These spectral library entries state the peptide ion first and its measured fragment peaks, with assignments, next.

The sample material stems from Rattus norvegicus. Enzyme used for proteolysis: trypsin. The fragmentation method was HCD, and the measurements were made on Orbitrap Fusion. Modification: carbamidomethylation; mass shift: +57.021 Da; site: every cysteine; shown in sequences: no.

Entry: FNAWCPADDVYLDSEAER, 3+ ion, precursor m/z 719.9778
110.07 7
120.08 36 imm(F)
129.10 6
136.08 100 imm(Y)
159.09 6 imm(W)
175.12 18 y1
182.08 6
197.17 6
211.14 7
228.43 7
249.16 14
262.12 13 b2
279.13 78
284.12 5 int. PAD
299.14 18
316.15 9 int. LDS
327.13 8
333.16 14 b3
375.20 17 y3
399.15 31 int. PADD
418.16 6 int. AWC
444.16 6 int. CPAD
470.22 6
498.22 8 int. PADDV
504.23 6 y4
519.23 7 b4
552.30 6
559.18 15
591.27 44 y5
606.27 6
619.32 6
630.24 6
662.25 7
670.36 8
679.27 25 b5
706.30 90 y6
770.37 11
782.39 13
819.38 71 y7
833.39 20
881.45 13
899.40 15
937.92 5
946.48 16
952.48 22
957.49 15
964.44 8 y8-H2O
982.44 69 y8
1012.49 12
1015.50 8
1033.51 6
1077.40 22 b9
1078.42 8
1103.59 10
1115.54 25
1144.54 17
1162.56 27
1176.47 9 b10
1177.46 7
1178.50 6
1196.55 7 y10
1214.61 8
1311.57 8 y11
1339.55 7 b11
Reliability: 99%

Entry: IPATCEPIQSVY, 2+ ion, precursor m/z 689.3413
110.07 5
129.10 6
136.08 24 imm(Y)
159.11 21 int. SV-CO
165.05 11
171.08 5
175.12 5
181.06 11
182.08 28 y1
183.15 11 a2
187.11 16 int. SV
195.09 8
198.09 56 int. QS-H2O
215.14 7
216.10 8 int. QS
249.16 5
277.16 5
281.15 9 y2
339.20 13 int. PIQ
385.18 26
408.22 6
419.22 5
427.73 24
441.73 12
505.75 5
510.75 8
540.26 34
543.26 6 b5
549.27 10
554.31 5
558.22 14
559.22 17 int. PATCE
634.33 6
638.25 6
649.34 5
654.29 6 b6-H2O
672.30 69 b6
733.41 5
734.41 5
747.42 11
750.43 21
769.35 32 b7
794.35 21
809.37 4
846.44 5
854.44 10 a8
860.48 11
862.46 13
864.45 10
882.44 100 b8
897.41 5
899.44 5
972.43 5
975.55 5
977.54 5
989.50 6
1010.49 14 b9
1079.52 58 b10-H2O
1097.55 12
1098.53 7
1103.47 9
1122.59 11
1134.62 4
1135.62 9
Reliability: 98%

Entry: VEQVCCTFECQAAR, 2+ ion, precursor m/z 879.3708
129.10 7
133.04 4 imm(C(cam))
144.73 6
147.11 8
155.08 4
175.12 11 y1
200.14 8 int. QV-CO
201.12 13 a2
226.12 6
228.14 5 int. QV
228.44 6
229.12 23 b2
246.15 7 y2
258.11 9
268.13 5
286.10 4
303.20 5
317.19 9 y3
339.17 8 b3-H2O
357.18 51 b3
371.14 4
404.25 13
428.25 5 a4
445.25 7 y4
456.25 10 b4
518.25 5
605.29 15 y5
614.30 5
640.30 6
651.74 4 y10²⁺
672.32 6
689.35 11
706.83 8
711.35 8
712.34 6
716.83 5
717.33 5
734.32 23 y6
756.32 16 y12-H2O²⁺
765.35 5
768.36 21
846.39 11
846.72 6
861.87 4
872.74 10
875.41 12
881.39 30 y7
933.94 7
962.44 7
973.45 7
982.44 31 y8
1079.54 5
1106.53 6
1107.52 5
1116.00 5
1142.47 38 y9
1221.55 7
1222.56 13
1228.61 4
1302.50 100 y10
1401.57 41 y11
1432.66 6
1512.61 8 b12
1529.65 9 y12
Reliability: 99%

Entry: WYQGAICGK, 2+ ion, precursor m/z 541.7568
110.07 4
120.08 5
127.09 37
129.07 6
129.10 20 y1-H2O
130.07 12
132.08 6
133.04 6 imm(C(cam))
136.08 9 imm(Y)
143.12 5
147.08 6
147.11 7 y1
155.08 27
156.08 6
157.13 17
159.09 36 imm(W)
170.06 21
171.11 9
175.12 8
185.13 13
199.11 8
204.13 8 y2
242.15 9 int. GAI
246.13 45
250.12 6
274.12 6
277.13 5
305.13 18
322.15 36 a2
325.19 6
333.13 5
350.15 8 b2
353.18 4
364.16 24 y3
372.18 12
405.21 11
405.71 4
420.70 66
427.75 7
440.71 7
442.24 20
449.22 10
477.25 8 y4
485.26 14
490.24 6
512.25 6
533.24 14 prec-NH3²⁺
605.31 34 y6
630.30 14
684.38 5
712.36 7
715.36 7
716.34 31 y7-NH3
733.37 22 y7
743.35 100
771.41 11
809.41 61
840.40 10
854.49 7
872.46 11
896.43 26 y8
897.42 51
968.46 15
969.48 7
Reliability: 99%